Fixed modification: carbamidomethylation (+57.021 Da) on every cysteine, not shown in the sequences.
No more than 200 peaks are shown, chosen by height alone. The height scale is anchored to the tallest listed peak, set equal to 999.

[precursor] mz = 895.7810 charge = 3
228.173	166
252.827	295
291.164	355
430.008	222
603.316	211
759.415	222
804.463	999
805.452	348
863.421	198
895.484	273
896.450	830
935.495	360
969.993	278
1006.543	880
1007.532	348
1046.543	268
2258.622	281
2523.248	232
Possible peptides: {"FNLYQDDAITGEAAGLAMGLVMLGSK": 0.60}
Annotated peaks:
y3: 291.16
y8: 804.46
y9: 935.50
y10: 1006.54

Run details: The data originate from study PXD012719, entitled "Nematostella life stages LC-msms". The analysed material came from Nematostella vectensis. The peptides result from digestion with trypsin. The data come from Q Exactive. These are deconvoluted peaks, so an ion of higher charge, the precursor included, can appear at its 1+ m/z.